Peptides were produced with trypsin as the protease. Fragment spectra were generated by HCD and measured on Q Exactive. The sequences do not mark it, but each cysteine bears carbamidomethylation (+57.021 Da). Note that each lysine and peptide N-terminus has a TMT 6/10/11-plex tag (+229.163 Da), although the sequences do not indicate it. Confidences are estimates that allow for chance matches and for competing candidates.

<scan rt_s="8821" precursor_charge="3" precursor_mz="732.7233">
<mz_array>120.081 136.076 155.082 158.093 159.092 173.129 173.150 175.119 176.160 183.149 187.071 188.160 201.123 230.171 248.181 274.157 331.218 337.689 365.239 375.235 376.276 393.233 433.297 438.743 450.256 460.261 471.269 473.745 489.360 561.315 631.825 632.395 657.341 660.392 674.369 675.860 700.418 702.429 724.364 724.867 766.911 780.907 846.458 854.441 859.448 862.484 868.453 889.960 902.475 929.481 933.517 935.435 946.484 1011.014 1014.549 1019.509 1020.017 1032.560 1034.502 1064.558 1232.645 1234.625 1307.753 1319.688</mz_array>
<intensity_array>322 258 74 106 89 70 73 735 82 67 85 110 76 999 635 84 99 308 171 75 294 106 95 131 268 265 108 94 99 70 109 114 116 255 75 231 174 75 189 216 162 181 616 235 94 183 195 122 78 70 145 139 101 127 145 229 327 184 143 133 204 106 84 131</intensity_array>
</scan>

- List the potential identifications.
  1. YGPIADVSIVYDQQSRR	0.99

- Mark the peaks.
  136.076 = Imm-Y, 158.093 = y1-NH3+, 175.119 = y1+, 230.171 = cleaved tag, 331.218 = y2+, 337.689 = y5++, 365.239 = a1+, 393.233 = b1+, 450.256 = b2+, 632.395 = a4+, 657.341 = y5-NH3+, 660.392 = b4+, 674.369 = y5+, 675.860 = y11++, 724.364 = y12-H2O++, 724.867 = y12-NH3++, 846.458 = b6+, 902.475 = y16++, 935.435 = y7-NH3+, 1014.549 = b8-H2O+, 1032.560 = b8+, 1034.502 = y8-NH3+, 1234.625 = y10-NH3+

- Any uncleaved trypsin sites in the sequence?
  1 in total, after R16.